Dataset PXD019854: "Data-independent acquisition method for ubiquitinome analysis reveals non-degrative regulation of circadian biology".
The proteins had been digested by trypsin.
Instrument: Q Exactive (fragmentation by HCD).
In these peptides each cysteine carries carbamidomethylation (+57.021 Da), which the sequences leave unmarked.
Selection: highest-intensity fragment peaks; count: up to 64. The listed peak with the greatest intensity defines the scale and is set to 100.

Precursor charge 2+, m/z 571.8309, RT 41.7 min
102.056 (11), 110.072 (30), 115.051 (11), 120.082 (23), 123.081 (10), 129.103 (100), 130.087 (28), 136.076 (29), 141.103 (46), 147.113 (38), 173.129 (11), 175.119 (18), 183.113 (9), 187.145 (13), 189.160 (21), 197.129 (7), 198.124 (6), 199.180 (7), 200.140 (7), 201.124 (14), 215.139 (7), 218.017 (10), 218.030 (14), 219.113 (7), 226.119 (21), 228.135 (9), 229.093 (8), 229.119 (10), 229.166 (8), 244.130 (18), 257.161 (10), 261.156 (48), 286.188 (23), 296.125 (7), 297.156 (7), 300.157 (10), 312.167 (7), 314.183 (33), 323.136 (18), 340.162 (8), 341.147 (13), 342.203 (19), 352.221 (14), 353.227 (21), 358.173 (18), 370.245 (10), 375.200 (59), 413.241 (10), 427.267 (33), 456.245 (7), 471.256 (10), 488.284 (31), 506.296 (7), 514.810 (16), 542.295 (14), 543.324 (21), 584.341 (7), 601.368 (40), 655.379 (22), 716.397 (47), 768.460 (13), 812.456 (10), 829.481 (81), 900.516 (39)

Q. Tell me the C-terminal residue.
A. K = lysine.

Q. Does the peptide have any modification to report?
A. Yes. Present: a diglycine remnant of ubiquitin on K1.

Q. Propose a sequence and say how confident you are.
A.
1) K[+114.0429]ALDLLNNK, confident

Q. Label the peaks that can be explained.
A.
ion	m/z
y1-H2O+	129.103
y1-NH3+	130.087
y1+	147.113
int(LN-CO)	200.140
int(LD-CO)	201.124
int(LN)	228.135
int(NN)	229.093
int(LD)	229.119
y2-NH3+	244.130
y2+	261.156
a2+	286.188
b2-NH3+	297.156
int(ALD)	300.157
b2+	314.183
int(LDL)	342.203
y3-NH3+	358.173
y3+	375.200
int(ALDL)	413.241
b3+	427.267
int(DLLN)	456.245
y4-NH3+	471.256
y4+	488.284
b4+	542.295
y5-NH3+	584.341
y5+	601.368
b5+	655.379
y6+	716.397
b6+	768.460
y7-NH3+	812.456
y7+	829.481
y8+	900.516

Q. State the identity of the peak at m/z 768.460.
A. What appears at m/z 768.460 is b6+, namely the first 6 residues (KALDLL), charge 1+.

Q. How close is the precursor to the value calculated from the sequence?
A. Against the calculated m/z of 571.8300, the error is +1.5 ppm.

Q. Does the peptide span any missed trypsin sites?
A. No missed sites.